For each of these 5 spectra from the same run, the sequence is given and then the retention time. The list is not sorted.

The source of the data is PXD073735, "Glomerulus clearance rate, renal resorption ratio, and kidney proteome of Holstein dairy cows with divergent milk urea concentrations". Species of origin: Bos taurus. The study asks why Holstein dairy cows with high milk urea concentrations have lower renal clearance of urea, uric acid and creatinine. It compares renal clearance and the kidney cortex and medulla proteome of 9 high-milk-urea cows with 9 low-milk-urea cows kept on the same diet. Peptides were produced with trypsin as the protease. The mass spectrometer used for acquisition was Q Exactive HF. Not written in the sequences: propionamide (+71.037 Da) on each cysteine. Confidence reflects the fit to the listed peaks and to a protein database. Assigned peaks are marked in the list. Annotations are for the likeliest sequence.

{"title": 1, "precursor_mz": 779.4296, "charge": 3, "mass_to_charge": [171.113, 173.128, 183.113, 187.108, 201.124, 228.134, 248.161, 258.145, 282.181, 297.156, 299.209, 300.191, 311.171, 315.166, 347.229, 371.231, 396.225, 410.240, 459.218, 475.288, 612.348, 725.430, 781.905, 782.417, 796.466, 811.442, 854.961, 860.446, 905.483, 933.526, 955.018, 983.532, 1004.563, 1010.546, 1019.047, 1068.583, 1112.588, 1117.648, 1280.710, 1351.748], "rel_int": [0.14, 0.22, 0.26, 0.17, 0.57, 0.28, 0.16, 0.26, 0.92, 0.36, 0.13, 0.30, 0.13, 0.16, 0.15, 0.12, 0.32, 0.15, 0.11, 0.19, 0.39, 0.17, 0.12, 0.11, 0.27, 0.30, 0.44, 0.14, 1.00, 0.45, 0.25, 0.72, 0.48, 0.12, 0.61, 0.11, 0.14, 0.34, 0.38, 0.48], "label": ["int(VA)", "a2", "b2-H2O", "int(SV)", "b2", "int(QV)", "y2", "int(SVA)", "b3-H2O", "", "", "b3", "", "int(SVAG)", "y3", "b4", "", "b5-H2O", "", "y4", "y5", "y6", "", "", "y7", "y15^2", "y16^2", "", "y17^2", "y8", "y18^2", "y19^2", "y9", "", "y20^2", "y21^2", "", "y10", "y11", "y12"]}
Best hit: ISVAGVTSGNVAYLAHAIHQVTK - 0.99
tR = 87.9 min

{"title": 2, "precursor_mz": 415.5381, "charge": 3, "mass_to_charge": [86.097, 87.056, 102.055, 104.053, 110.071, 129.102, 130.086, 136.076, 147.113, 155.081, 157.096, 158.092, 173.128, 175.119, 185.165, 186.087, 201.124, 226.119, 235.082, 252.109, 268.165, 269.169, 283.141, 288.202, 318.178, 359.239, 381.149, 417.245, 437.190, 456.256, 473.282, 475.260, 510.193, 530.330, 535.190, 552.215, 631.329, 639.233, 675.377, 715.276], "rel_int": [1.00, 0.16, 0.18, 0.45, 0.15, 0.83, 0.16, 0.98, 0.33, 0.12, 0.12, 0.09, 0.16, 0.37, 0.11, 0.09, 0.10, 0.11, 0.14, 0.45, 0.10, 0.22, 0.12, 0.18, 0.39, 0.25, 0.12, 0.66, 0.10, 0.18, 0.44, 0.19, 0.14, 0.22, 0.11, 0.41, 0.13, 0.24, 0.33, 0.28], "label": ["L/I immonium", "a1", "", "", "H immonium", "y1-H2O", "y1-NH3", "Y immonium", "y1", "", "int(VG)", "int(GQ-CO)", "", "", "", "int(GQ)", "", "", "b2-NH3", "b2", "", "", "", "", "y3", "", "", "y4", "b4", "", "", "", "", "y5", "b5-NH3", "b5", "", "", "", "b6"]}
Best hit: NHGQDYLVGNK - 0.99
Further peaks fit a co-eluting peptide: NHEEEMNALR, 3+, precursor 414.86. Ions: 175.119 [y1] | 288.202 [y2] | 359.239 [y3] | 381.149 [b3] | 473.282 [y4] | 510.193 [b4] | 639.233 [b5]
tR = 26.7 min

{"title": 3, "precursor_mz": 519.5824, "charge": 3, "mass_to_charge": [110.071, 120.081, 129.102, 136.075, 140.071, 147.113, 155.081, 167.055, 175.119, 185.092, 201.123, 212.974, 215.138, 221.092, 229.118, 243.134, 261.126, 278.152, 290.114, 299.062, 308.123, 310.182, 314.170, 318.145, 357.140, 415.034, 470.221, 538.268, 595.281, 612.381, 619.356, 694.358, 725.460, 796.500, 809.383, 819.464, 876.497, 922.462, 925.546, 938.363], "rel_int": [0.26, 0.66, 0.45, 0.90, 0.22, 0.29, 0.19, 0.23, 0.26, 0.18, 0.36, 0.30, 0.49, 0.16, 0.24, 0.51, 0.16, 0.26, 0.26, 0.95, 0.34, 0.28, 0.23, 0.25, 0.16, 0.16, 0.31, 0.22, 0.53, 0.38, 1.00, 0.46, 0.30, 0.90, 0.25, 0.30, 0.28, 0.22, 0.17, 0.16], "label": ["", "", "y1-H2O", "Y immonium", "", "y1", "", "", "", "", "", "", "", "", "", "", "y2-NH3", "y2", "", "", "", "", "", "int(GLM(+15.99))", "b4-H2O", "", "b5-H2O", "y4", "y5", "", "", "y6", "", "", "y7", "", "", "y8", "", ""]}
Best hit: ETSGLM(+15.99)LDVGPYMK - 0.99
Further peaks fit a co-eluting peptide: IEALLNLPR, 2+, precursor 519.82. Ions: 175.119 [y1] | 243.134 [b2] | 314.170 [b3] | 612.381 [y5] | 725.460 [y6] | 796.500 [y7] | 925.546 [y8]
tR = 69.5 min

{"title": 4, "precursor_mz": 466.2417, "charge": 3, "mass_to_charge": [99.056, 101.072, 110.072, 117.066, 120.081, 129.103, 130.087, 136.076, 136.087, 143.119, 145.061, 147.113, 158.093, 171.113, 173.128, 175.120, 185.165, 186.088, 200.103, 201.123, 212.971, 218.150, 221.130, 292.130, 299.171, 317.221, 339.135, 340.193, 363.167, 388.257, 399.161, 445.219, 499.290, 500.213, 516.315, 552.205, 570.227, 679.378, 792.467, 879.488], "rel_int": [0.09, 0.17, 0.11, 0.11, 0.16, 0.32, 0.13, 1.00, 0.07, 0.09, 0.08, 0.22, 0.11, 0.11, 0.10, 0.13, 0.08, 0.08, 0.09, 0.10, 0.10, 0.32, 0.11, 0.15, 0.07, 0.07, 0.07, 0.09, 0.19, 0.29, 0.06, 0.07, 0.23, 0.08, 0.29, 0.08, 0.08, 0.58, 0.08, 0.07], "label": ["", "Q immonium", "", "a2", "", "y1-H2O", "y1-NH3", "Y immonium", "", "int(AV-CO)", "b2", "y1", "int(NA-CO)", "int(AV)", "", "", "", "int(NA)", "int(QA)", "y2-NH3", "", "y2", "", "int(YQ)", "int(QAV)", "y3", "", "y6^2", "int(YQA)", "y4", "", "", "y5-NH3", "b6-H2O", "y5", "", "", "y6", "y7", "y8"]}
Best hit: GSNATSSLYQAVAK - 0.99
tR = 46.7 min

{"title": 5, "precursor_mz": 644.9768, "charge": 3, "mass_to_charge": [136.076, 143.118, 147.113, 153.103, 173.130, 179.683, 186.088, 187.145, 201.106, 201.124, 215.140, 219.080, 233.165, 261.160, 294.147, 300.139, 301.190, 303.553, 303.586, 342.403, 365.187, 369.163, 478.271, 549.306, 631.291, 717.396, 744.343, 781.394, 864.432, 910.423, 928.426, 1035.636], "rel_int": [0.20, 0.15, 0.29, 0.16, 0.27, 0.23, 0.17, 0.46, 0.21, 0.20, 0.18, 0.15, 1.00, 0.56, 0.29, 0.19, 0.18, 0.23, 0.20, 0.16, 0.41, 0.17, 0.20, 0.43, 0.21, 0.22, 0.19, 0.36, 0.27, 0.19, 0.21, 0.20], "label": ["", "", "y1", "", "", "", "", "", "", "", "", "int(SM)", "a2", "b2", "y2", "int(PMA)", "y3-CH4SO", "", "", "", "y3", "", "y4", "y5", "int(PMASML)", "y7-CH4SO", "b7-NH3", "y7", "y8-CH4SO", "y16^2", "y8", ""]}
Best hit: LFNPMASMLM(+15.99)TMALAM(+15.99)K - 0.95
tR = 89.5 min